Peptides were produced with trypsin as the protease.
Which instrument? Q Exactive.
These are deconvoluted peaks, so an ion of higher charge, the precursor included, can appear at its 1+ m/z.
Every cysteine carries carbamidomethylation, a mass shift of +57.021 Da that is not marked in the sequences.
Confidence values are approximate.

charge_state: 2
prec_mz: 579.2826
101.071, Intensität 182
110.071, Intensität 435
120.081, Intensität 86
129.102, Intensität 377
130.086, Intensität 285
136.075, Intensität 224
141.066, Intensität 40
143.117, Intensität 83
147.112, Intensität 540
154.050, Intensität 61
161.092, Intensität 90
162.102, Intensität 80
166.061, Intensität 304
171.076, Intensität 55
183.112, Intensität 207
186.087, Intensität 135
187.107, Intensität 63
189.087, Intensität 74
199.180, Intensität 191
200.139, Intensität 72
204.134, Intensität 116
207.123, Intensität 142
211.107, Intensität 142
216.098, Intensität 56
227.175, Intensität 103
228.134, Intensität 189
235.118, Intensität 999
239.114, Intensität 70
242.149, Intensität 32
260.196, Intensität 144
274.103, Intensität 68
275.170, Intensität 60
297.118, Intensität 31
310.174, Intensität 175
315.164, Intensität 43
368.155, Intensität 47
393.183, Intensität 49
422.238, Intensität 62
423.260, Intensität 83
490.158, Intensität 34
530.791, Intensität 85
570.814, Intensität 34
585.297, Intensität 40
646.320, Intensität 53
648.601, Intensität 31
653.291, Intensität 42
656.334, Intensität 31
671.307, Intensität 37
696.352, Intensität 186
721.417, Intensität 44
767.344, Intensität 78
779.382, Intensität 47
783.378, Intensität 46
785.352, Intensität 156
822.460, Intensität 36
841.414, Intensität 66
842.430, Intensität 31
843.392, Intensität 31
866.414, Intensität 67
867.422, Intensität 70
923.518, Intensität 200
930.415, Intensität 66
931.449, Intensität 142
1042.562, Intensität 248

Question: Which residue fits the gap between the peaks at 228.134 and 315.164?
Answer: That is a gap of 87.030, so it matches serine (S) (residue mass 87.032).

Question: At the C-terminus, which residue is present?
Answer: K = lysine.

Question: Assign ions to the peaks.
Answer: 147.112 y1 +K | 310.174 y2 +Y | 423.260 y3 +I | 696.352 y6 +SAD | 843.392 y7 +M[+15.9949] | 930.415 y8 +S | 228.134 b2 +LN | 315.164 b3 +S | 129.102 y1-H2O | 130.086 y1-NH3 | 211.107 b2-NH3 | 200.139 a2 | 274.103 int SAD | 136.075 Y immonium

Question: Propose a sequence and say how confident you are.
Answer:
- LNSM[+15.9949]SADIYK	0.90

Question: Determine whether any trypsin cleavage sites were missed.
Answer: Zero.

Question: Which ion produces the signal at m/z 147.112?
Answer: You are looking at y1 at m/z 147.112, which corresponds to the last residue (K), charge 1+.

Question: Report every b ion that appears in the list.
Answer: b2 and b3.

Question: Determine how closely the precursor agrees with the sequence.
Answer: Expected m/z 579.2790; deviation +6.2 ppm.